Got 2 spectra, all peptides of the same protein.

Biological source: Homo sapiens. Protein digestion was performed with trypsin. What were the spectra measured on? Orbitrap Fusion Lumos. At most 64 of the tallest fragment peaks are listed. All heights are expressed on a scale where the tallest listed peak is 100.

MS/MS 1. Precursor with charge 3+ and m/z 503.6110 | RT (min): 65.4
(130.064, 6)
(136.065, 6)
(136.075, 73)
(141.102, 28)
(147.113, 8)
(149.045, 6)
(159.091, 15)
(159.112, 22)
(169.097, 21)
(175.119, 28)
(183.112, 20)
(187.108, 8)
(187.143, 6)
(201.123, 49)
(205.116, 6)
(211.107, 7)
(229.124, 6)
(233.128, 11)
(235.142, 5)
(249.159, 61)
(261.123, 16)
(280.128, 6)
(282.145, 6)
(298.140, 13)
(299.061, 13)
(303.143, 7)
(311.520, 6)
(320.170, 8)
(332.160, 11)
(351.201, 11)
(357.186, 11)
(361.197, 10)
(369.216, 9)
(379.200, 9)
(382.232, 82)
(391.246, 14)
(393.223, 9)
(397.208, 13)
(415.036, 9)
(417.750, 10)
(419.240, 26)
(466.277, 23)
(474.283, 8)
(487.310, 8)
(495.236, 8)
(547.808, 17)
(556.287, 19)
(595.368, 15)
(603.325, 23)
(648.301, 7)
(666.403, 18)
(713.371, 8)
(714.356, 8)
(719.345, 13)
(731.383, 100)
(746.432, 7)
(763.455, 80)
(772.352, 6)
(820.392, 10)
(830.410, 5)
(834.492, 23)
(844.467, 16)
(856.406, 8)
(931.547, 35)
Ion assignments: y1 = 175.12, y5 = 595.37, y6 = 666.40, y7 = 763.46, y7^2 = 382.23, y8 = 834.49, y8^2 = 417.75, y9 = 931.55, y9^2 = 466.28, y10^2 = 547.81, y7-17 = 746.43, b2-18 = 211.11, b3-18 = 298.14, b4-18 = 397.21, a2 = 201.12, internal PA-28 = 141.10, internal VS-28 = 159.11, internal PA = 169.10, internal VS = 187.11, internal YP-28 = 233.13, internal YP = 261.12, internal YPA = 332.16, imm(Y) = 136.08
Top candidate: EVSVYPAPAGLHIR - 99%
Likely also present: YIQELWR/2 at m/z 504.27, with y2 = 361.20, y3 = 474.28, y4 = 603.33, y5 = 731.38, y6 = 844.47

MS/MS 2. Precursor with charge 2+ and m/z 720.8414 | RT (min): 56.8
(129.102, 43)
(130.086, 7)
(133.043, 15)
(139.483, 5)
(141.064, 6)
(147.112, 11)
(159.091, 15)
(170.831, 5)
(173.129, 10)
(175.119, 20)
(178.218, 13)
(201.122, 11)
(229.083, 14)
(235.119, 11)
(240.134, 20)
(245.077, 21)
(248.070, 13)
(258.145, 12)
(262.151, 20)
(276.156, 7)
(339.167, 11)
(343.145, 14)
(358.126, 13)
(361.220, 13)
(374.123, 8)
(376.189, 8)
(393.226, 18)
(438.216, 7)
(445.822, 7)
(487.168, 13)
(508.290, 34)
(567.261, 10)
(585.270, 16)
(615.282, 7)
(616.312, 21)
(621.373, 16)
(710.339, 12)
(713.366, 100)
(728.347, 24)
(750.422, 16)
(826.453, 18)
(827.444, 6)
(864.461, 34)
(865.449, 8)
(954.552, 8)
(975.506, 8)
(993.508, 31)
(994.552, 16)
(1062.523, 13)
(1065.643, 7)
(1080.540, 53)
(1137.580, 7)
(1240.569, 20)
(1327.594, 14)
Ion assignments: y1 = 175.12, y2 = 262.15, y3 = 361.22, y4 = 508.29, y5 = 621.37, y6 = 750.42, y7 = 864.46, y8 = 993.51, y9 = 1080.54, y10 = 1240.57, y11 = 1327.59, b2 = 201.12, y8-18 = 975.51, y9-18 = 1062.52, b3-18 = 343.15, a2 = 173.13, imm(C(cam)) = 133.04
Top candidate: LSC[+57.0215]SENELFVSR - 99%

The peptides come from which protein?
FERM and PDZ domain-containing protein 2 (FRMPD2, Q68DX3).

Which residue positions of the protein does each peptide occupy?
EVSVYPAPAGLHIR (164-177), LSCSENELFVSR (679-690).

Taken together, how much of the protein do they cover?
Of 1309 residues, they cover 26 (2%).